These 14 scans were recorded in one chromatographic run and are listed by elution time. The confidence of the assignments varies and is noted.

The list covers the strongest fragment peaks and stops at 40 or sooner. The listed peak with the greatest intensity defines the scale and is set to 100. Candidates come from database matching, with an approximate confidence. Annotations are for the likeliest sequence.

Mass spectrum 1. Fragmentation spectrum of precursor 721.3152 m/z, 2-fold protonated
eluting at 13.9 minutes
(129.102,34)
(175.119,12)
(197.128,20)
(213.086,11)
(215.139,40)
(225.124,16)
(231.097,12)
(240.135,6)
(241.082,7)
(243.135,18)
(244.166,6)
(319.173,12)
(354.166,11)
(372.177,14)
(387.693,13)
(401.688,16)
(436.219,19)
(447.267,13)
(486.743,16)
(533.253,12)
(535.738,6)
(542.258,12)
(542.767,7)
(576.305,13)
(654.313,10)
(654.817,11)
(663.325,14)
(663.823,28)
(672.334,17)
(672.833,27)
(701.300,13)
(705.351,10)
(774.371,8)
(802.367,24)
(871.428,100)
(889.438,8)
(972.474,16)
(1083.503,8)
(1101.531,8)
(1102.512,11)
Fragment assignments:
* 175.119 = y1 +R
* 319.173 = y3 +SG
* 447.267 = y4 +K
* 576.305 = y5 +E
* 705.351 = y6 +E
* 535.738 = y9++ +TPS[+79.9663]
* 243.135 = b2 +EL
* 372.177 = b3 +E
* 774.371 = y7-H3PO4
* 387.693 = y7-H3PO4++
* 871.428 = y8-H3PO4
* 436.219 = y8-H3PO4++
* 972.474 = y9-H3PO4
* 486.743 = y9-H3PO4++
* 1101.531 = y10-H3PO4
* 225.124 = b2-H2O
* 354.166 = b3-H2O
* 215.139 = a2
* 672.334 = precursor-H3PO4++
* 213.086 = ET-H2O internal
* 231.097 = ET internal
* 672.833 = precursor-H3PO4++ 13C
Proposed peptides:
- ELETPS[+79.9663]EEKSGR - high, 99%
Mass error: +1.7 ppm; Measured neutral mass: 1440.616 Da

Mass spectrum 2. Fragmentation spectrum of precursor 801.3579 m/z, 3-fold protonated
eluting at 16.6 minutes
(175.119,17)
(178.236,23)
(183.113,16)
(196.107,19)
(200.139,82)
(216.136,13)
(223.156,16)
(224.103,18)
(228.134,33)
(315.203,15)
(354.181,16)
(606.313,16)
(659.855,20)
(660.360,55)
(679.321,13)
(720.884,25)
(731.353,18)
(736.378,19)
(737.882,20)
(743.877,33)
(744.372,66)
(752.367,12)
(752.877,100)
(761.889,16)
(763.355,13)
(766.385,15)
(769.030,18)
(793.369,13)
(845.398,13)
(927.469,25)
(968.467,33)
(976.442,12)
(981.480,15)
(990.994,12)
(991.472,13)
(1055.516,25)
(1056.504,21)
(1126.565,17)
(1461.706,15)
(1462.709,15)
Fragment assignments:
* 606.313 = y5
* 968.467 = y8 +PQH
* 1055.516 = y9 +S
* 1126.565 = y10 +A
* 1461.706 = y13 +PTH
* 731.353 = y13++
* 228.134 = b2 +NL
* 354.181 = b4-H3PO4
* 200.139 = a2
* 1462.709 = y13 13C
Proposed peptides:
- NLGS[+79.9663]PPKS[+79.9663]PTHASPQHTQTEK - fairly high, 90%
Mass error: +2.2 ppm; Measured neutral mass: 2401.052 Da

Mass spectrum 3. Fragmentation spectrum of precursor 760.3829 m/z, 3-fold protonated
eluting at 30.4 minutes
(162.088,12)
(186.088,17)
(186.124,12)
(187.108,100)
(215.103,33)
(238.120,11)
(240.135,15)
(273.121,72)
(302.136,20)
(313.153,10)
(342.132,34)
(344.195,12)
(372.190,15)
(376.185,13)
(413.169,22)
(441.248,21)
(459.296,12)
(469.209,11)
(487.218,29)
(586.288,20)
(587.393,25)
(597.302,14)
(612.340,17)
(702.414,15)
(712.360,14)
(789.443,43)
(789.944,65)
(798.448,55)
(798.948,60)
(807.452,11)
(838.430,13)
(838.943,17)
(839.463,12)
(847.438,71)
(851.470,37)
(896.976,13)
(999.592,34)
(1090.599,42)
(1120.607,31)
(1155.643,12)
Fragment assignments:
* 459.296 = y4
* 587.393 = y5 +K
* 702.414 = y6 +D
* 999.592 = y9 +PTV
* 847.438 = y16++
* 896.976 = y17++ +V
* 215.103 = b2 +DV
* 302.136 = b3 +S
* 487.218 = b5 +GQ
* 586.288 = b6 +V
* 1155.643 = y11-H3PO4
* 798.448 = y16-H3PO4++
* 838.430 = y16-H2O++
* 469.209 = b5-H2O
* 187.108 = a2
* 186.088 = GQ internal
* 186.124 = GK internal
* 273.121 = SGQ internal
* 313.153 = PSAG internal
* 344.195 = SAGK internal
* 372.190 = VSGQ internal
* 441.248 = PSAGK internal
* 612.340 = PTVDKA internal
* 798.948 = y16-H3PO4++ 13C
Proposed peptides:
- DVSGQVPSAGKSS[+79.9663]PTVDKAQLK - medium, 70%
- DVSGQVPSAGKS[+79.9663]SPTVDKAQLK - very low, 15%
Measured neutral mass: 2278.127 Da

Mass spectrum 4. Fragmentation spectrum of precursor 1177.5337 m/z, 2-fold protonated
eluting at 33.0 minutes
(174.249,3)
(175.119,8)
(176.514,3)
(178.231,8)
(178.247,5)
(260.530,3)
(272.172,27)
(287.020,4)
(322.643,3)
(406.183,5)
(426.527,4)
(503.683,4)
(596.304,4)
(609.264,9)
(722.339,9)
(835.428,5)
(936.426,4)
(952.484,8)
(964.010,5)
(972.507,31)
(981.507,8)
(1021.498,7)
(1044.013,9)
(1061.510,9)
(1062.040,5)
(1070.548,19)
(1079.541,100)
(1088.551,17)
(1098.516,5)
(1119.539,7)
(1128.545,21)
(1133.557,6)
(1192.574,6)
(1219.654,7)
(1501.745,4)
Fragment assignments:
* 175.119 = y1 +R
* 272.172 = y2 +P
* 609.264 = b6
* 835.428 = b8 +II
* 1021.498 = y19-H3PO4++
* 1133.557 = b11-H3PO4
* 1128.545 = precursor-H3PO4++
Proposed peptides:
- VDHGAEIITQS[+79.9663]PSRSSVAS[+79.9663]PR - low, 40%
- VDHGAEIITQSPS[+79.9663]RSSVAS[+79.9663]PR - very low, 5%
- VDHGAEIITQSPSRS[+79.9663]SVAS[+79.9663]PR - very low, 5%
- VDHGAEIITQSPSRSS[+79.9663]VAS[+79.9663]PR - very low, 5%
Measured neutral mass: 2353.053 Da

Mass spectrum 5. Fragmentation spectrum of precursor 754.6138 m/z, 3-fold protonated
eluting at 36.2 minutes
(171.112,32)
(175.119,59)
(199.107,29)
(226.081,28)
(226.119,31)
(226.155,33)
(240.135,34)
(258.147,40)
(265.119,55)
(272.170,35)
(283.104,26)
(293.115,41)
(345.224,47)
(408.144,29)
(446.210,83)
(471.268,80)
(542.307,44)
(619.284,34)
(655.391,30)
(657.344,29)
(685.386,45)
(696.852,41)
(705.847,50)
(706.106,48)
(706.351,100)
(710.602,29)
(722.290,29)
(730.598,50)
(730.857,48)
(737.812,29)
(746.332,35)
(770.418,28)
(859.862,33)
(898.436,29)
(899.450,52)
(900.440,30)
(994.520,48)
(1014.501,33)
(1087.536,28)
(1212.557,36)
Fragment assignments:
* 175.119 = y1 +R
* 345.224 = y3 +IG
* 446.210 = y7++
* 737.812 = y12++
* 226.081 = b2-H3PO4
* 283.104 = b3-H3PO4
Proposed peptides:
- [+42.0106]-S[+79.9663]NGYEDHMAEDC[+57.0215]RDDIGR - fairly high, 85%
- [+42.0106]-SNGY[+79.9663]EDHMAEDC[+57.0215]RDDIGR - very low, 5%
Mass error: +2.0 ppm; Measured neutral mass: 2260.820 Da

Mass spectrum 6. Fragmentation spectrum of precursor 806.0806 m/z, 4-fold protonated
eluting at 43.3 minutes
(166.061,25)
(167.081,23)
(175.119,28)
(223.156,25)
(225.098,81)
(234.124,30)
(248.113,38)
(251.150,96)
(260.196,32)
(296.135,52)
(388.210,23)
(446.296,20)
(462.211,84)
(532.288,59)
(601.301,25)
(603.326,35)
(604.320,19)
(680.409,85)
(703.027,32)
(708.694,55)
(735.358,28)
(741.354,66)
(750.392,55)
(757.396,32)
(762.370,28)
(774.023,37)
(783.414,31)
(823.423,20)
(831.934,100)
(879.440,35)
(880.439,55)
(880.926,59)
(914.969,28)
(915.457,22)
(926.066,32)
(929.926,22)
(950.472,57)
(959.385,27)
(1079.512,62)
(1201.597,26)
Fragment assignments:
* 175.119 = y1 +R
* 532.288 = y4 +PYP
* 603.326 = y5 +A
* 750.392 = y6 +F
* 879.440 = y7 +E
* 950.472 = y8 +A
* 1079.512 = y9 +E
* 251.150 = b2 +LH
* 388.210 = b3 +H
* 223.156 = a2
Proposed peptides:
- LHHYDERSDGES[+79.9663]DS[+79.9663]PEKEAEFAPYPR - very low, 35%
- LHHYDERS[+79.9663]DGESDS[+79.9663]PEKEAEFAPYPR - very low, 30%
- LHHYDERS[+79.9663]DGES[+79.9663]DSPEKEAEFAPYPR - very low, 10%
- LHHY[+79.9663]DERSDGESDS[+79.9663]PEKEAEFAPYPR - very low, 10%
Measured neutral mass: 3220.293 Da

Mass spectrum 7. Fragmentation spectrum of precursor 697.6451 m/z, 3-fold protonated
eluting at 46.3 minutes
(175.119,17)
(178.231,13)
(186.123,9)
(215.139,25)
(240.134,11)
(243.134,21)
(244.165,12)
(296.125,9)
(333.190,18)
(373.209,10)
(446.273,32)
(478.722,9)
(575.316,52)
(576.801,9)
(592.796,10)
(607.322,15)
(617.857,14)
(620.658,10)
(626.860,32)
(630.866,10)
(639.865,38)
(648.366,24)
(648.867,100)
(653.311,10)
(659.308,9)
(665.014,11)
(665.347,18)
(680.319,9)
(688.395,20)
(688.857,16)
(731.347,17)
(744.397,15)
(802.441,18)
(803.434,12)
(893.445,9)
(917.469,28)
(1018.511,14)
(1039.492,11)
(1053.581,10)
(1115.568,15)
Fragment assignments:
* 175.119 = y1 +R
* 333.190 = y3 +SA
* 446.273 = y4 +L
* 575.316 = y5 +E
* 688.395 = y6 +L
* 802.441 = y7 +N
* 917.469 = y8 +D
* 1018.511 = y9 +T
* 1115.568 = y10 +P
* 592.796 = y11-H3PO4++
Proposed peptides:
- QQGKS[+79.9663]LSS[+79.9663]PTDNLELSAR - medium, 65%
- QQGKSLS[+79.9663]S[+79.9663]PTDNLELSAR - very low, 30%
Measured neutral mass: 2089.913 Da

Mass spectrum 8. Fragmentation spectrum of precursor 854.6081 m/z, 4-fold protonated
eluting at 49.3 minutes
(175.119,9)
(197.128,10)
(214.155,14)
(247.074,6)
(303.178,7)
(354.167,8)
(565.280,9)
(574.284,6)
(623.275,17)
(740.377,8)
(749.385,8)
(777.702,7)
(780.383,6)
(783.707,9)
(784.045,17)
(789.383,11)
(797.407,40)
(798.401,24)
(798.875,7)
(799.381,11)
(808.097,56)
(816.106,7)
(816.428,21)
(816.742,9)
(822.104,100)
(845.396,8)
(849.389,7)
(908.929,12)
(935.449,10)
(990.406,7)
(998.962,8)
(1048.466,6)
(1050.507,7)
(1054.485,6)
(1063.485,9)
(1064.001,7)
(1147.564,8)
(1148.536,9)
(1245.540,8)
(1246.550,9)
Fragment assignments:
* 175.119 = y1 +R
* 303.178 = y2 +Q
* 797.407 = y6
* 1245.540 = y10
* 623.275 = y10++
* 247.074 = b2 +MD
* 780.383 = y6-NH3
* 1050.507 = y9-H3PO4
* 1147.564 = y10-H3PO4
* 574.284 = y10-H3PO4++
* 1246.550 = y10 13C
Proposed peptides:
- MDNEDKQETQS[+79.9663]PTMSPLASPPSS[+79.9663]PPHYQR - very low, 20%
- MDNEDKQETQSPTMS[+79.9663]PLASPPSS[+79.9663]PPHYQR - very low, 15%
- MDNEDKQETQSPTMSPLAS[+79.9663]PPSS[+79.9663]PPHYQR - very low, 10%
Measured neutral mass: 3414.403 Da

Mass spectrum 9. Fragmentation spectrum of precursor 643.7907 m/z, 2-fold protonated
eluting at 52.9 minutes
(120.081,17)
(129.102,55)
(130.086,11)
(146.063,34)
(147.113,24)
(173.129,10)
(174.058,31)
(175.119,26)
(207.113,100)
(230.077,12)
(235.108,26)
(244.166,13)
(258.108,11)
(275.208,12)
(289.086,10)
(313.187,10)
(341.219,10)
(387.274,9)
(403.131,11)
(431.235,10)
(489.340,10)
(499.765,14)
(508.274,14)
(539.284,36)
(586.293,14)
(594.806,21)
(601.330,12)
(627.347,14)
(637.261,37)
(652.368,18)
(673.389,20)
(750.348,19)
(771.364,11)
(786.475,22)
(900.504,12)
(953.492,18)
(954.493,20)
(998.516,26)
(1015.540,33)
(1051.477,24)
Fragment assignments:
* 147.113 = y1 +K
* 275.208 = y2 +K
* 489.340 = y4 +TL
* 771.364 = y6 +S[+79.9663]D
* 174.058 = b1 +[+42.0106]-M
* 289.086 = b2 +D
* 403.131 = b3 +N
* 129.102 = y1-H2O
* 130.086 = y1-NH3
* 673.389 = y6-H3PO4
* 786.475 = y7-H3PO4
* 1015.540 = y9-H3PO4
* 508.274 = y9-H3PO4++
* 146.063 = a1
* 594.806 = precursor-H3PO4++
Proposed peptides:
- [+42.0106]-MDNLS[+79.9663]DTLKK - high, 98%
Mass error: +3.4 ppm; Measured neutral mass: 1285.567 Da

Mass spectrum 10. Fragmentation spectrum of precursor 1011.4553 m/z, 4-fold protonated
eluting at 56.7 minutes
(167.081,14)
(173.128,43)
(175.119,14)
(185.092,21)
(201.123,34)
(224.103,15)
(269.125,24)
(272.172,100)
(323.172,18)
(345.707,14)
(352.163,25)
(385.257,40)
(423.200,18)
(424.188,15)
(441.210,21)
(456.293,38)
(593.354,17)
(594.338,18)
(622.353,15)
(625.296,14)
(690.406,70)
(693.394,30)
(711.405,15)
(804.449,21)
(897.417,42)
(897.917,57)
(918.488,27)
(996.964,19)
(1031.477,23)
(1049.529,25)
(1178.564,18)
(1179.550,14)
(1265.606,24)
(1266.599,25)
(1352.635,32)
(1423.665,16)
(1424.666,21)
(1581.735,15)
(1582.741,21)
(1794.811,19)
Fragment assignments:
* 175.119 = y1 +R
* 272.172 = y2 +P
* 385.257 = y3 +I
* 456.293 = y4 +A
* 593.354 = y5 +H
* 690.406 = y6 +P
* 345.707 = y6++
* 804.449 = y7 +N
* 918.488 = y8 +N
* 1049.529 = y9 +M
* 1178.564 = y10 +E
* 1265.606 = y11 +S
* 1352.635 = y12 +S
* 1423.665 = y13 +A
* 1581.735 = y15 +GT
* 897.417 = y17++ +PD
* 201.123 = b2 +TV
* 711.405 = b8
* 1794.811 = y36-H3PO4++
* 622.353 = b7-H2O
* 693.394 = b8-H2O
* 173.128 = a2
* 167.081 = PS-H2O internal
* 185.092 = PS internal
* 269.125 = PGN internal
* 441.210 = PGNTA internal
* 897.917 = y17++ 13C
* 1424.666 = y13 13C
* 1582.741 = y15 13C
Proposed peptides:
- TVVGPSVAPGNTAPS[+79.9663]PSSPTS[+79.9663]PTPDGTASSEMNNPHAIPR - very low, 15%
- TVVGPSVAPGNTAPS[+79.9663]PSS[+79.9663]PTSPTPDGTASSEMNNPHAIPR - very low, 15%
- TVVGPSVAPGNTAPSPSS[+79.9663]PTS[+79.9663]PTPDGTASSEMNNPHAIPR - very low, 15%
- TVVGPSVAPGNTAPS[+79.9663]PSSPTSPT[+79.9663]PDGTASSEMNNPHAIPR - very low, 5%
Measured neutral mass: 4041.792 Da

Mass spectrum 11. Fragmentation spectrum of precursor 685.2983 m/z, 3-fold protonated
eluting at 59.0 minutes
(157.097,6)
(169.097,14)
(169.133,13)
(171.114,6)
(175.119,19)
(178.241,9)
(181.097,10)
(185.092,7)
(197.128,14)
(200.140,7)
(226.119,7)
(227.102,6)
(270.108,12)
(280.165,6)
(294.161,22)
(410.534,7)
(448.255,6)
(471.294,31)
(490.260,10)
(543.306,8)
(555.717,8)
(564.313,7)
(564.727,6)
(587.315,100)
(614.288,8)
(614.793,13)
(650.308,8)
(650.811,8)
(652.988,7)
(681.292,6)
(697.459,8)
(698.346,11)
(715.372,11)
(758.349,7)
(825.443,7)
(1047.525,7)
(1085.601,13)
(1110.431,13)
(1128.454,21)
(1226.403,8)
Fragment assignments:
* 175.119 = y1 +R
* 490.260 = y4 +SLD
* 587.315 = y5 +P
* 294.161 = y5++
* 715.372 = y6 +Q
* 1226.403 = b10
* 698.346 = y6-NH3
* 270.108 = b3-H3PO4
* 1128.454 = b10-H3PO4
* 564.727 = b10-H3PO4++
* 157.097 = PS-CO internal
* 185.092 = PS internal
* 226.119 = QP internal
Proposed peptides:
- S[+79.9663]AEC[+57.0215]LHMTSELQPSLDR - medium, 70%
- SAEC[+57.0215]LHMTS[+79.9663]ELQPSLDR - very low, 10%
- SAEC[+57.0215]LHMT[+79.9663]SELQPSLDR - very low, 5%
Measured neutral mass: 2052.873 Da

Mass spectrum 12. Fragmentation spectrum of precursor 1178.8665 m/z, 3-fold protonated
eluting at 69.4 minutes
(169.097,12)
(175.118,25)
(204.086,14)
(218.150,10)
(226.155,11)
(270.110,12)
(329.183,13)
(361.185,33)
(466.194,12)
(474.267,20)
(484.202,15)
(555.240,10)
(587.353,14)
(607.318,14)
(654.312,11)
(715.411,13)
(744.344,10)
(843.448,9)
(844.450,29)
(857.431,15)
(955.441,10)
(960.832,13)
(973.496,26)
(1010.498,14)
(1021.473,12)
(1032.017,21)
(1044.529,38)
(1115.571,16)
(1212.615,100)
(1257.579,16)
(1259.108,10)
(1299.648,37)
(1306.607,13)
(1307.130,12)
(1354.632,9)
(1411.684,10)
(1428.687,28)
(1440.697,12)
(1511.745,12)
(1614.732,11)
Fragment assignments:
* 175.118 = y1 +R
* 361.185 = y3 +GE
* 474.267 = y4 +L
* 587.353 = y5 +L
* 715.411 = y6 +Q
* 844.450 = y7 +E
* 973.496 = y8 +E
* 1044.529 = y9 +A
* 1115.571 = y10 +A
* 1212.615 = y11 +P
* 1299.648 = y12 +S
* 1428.687 = y13 +E
* 1614.732 = y15 +GE
* 484.202 = b5
* 654.312 = b7 +VA
* 1010.498 = b10 +LKD
* 1411.684 = y13-NH3
* 466.194 = b5-H2O
* 169.097 = PA internal
* 270.110 = DGP internal
Proposed peptides:
- VDGPDVALKDS[+79.9663]DQVAQSDGEESPAAEEQLLGER - low, 50%
- VDGPDVALKDSDQVAQS[+79.9663]DGEESPAAEEQLLGER - low, 50%
Measured neutral mass: 3533.578 Da

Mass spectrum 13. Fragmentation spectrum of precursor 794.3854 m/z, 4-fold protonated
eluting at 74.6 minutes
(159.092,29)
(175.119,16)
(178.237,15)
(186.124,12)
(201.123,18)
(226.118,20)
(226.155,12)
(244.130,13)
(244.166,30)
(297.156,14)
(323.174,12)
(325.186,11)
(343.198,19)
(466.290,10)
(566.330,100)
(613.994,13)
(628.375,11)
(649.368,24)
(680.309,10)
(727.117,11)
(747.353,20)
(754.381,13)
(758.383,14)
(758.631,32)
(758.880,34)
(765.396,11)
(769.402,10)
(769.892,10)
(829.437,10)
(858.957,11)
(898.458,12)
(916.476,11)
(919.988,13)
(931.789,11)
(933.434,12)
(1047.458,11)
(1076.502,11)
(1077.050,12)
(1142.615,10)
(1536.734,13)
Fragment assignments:
* 244.166 = y2 +PK
* 566.330 = y5 +PPQ
* 747.353 = y6 +T[+79.9663]
* 933.434 = y7 +W
* 1047.458 = y8 +N
* 244.130 = b2 +DK
* 343.198 = b3 +V
* 628.375 = b6 +ATL
* 1142.615 = b11
* 829.437 = b15++
* 916.476 = b17++ +SS
* 226.155 = y2-H2O
* 649.368 = y6-H3PO4
* 226.118 = b2-H2O
* 325.186 = b3-H2O
* 769.892 = precursor-H3PO4++++
* 186.124 = GK internal
* 201.123 = SL internal
* 297.156 = PAQ internal
* 323.174 = PPQ internal
* 159.092 = immonium W
Proposed peptides:
- DKVATLAEGKEWSLESSPAQNWT[+79.9663]PPQPK - fairly high, 90%
Mass error: +1.7 ppm; Measured neutral mass: 3173.512 Da

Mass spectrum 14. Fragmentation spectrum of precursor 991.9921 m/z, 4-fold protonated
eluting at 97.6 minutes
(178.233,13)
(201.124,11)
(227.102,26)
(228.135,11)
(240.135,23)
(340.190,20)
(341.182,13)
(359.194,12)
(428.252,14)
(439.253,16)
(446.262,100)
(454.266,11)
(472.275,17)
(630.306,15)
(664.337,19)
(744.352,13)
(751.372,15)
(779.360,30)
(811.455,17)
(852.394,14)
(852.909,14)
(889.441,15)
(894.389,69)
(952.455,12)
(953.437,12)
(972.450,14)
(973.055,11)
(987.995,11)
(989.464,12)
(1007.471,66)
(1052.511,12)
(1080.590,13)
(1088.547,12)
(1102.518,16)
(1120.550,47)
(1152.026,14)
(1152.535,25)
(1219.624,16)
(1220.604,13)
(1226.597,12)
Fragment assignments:
* 446.262 = y4
* 664.337 = y6 +SM
* 779.360 = y7 +D
* 894.389 = y8 +D
* 1007.471 = y9 +I
* 1120.550 = y10 +L
* 1219.624 = y11 +V
* 472.275 = b5
* 811.455 = b8 +PEI
* 428.252 = y4-H2O
* 989.464 = y9-H2O
* 240.135 = b3-H2O
* 454.266 = b5-H2O
* 1080.590 = b11-H2O
* 201.124 = SL internal
* 227.102 = PE internal
* 228.135 = LN internal
* 340.190 = PEI internal
* 359.194 = GSLT internal
* 439.253 = PEIV internal
Proposed peptides:
- LGSLTPEIVSTPSS[+79.9663]PEEEDKSILNAAVLIDDSMPTTK - low, 40%
- LGSLTPEIVST[+79.9663]PSSPEEEDKSILNAAVLIDDSMPTTK - very low, 15%
- LGSLTPEIVS[+79.9663]TPSSPEEEDKSILNAAVLIDDSMPTTK - very low, 10%
- LGSLTPEIVSTPSSPEEEDKS[+79.9663]ILNAAVLIDDSMPTTK - very low, 10%
Measured neutral mass: 3963.939 Da

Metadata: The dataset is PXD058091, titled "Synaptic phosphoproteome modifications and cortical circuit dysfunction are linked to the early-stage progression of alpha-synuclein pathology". The sample was sourced from Mus musculus. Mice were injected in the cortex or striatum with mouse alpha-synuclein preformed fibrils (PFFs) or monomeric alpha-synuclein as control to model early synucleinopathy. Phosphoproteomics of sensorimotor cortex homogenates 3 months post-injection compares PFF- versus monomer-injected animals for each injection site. Cortex homogenized in ammonium bicarbonate with inhibitors, acetone precipitated, reduced/alkylated (iodoethanol), barocycler trypsin digestion, C18 desalting, PolyMAC phosphopeptide enrichment; nanoLC C18 160-min gradient, Orbitrap Fusion Lumos DDA HCD. Sample conditions: strain: C57; material: sensorimotor cortex homogenate; treatment: monomeric alpha-synuclein (control); time: 3 months post-injection; extract: phosphopeptide enrichment (PolyMAC). Proteins were cut into peptides with trypsin. Measured on Orbitrap Fusion Lumos (HCD).